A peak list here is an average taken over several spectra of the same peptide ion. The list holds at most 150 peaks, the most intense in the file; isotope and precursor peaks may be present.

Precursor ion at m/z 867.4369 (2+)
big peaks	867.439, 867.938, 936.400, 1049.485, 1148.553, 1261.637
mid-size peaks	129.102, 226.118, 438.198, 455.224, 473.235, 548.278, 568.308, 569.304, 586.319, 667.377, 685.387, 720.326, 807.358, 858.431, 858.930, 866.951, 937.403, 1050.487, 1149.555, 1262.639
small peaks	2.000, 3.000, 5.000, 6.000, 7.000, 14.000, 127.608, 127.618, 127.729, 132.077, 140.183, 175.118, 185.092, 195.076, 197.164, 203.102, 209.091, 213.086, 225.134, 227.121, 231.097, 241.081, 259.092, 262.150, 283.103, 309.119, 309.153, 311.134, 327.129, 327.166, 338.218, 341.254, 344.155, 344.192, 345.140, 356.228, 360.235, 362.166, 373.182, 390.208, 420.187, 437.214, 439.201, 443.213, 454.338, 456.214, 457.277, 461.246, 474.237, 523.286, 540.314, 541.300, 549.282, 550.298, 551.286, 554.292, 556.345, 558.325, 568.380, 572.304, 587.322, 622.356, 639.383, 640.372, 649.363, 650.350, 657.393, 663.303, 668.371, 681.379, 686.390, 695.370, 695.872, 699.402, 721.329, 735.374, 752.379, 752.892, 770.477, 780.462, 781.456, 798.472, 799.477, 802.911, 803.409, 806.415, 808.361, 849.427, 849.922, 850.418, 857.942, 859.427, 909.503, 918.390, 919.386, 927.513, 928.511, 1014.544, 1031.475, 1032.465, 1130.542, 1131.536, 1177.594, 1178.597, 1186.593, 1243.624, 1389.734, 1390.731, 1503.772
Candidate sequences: {"ETNKLVIESGDSAQSR": "high"}
Mods: none
Formula: C70H120N22O29
Calculated monoisotopic mass: 1732.8592 Da
Matched intensity: 83%
Protein: UPF0482 protein YnfB (ynfB, P76170)
Position in protein: 29-44
Species: Escherichia coli
Stretches of unproven order: none
Fragment ions: 175.12 is y1+, 262.15 is y2+, 390.21 is y3+, 461.25 is y4+, 548.28 is y5+, 663.30 is y6+, 720.33 is y7+, 807.36 is y8+, 936.40 is y9+, 1049.49 is y10+, 1148.55 is y11+, 1261.64 is y12+, 1389.73 is y13+, 695.37 is y13++, 1503.77 is y14+, 802.91 is y15++, 231.10 is b2+, 345.14 is b3+, 473.24 is b4+, 586.32 is b5+, 685.39 is b6+, 798.47 is b7+, 927.51 is b8+, 1014.54 is b9+, 1186.59 is b11+, 373.18 is y3-NH3+, 918.39 is y9-H2O+, 1031.48 is y10-H2O+, 1032.47 is y10-NH3+, 1130.54 is y11-H2O+, 1243.62 is y12-H2O+, 213.09 is b2-H2O+, 327.13 is b3-H2O+, 455.22 is b4-H2O+, 568.31 is b5-H2O+, 667.38 is b6-H2O+, 780.46 is b7-H2O+, 909.50 is b8-H2O+, 203.10 is a2+, 558.33 is a5+, 657.39 is a6+, 770.48 is a7+, 858.43 is precursor-H2O++, 867.44 is precursor++, 341.25 is internal-KLV, 344.19 is internal-TNK, 356.23 is internal-NKL, 454.34 is internal-KLVI, 457.28 is internal-TNKL, 474.24 is b4+ 13C, 549.28 is y5+ 13C, 569.30 is b5-H2O+ 13C, 587.32 is b5+ 13C, 668.37 is b6-H2O+ 13C, 686.39 is b6+ 13C, 695.87 is y13++ 13C, 721.33 is y7+ 13C, 781.46 is b7-H2O+ 13C, 799.48 is b7+ 13C, 803.41 is y15++ 13C, 808.36 is y8+ 13C, 858.93 is precursor-H2O++ 13C, 859.43 is precursor-H2O++ 13C2, 867.94 is precursor++ 13C, 919.39 is y9-H2O+ 13C, 928.51 is b8+ 13C, 937.40 is y9+ 13C, 1050.49 is y10+ 13C, 1131.54 is y11-H2O+ 13C, 1149.56 is y11+ 13C, 1262.64 is y12+ 13C, 1390.73 is y13+ 13C

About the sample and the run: The sample comes from Escherichia coli. The spectra were recorded with HCD fragmentation.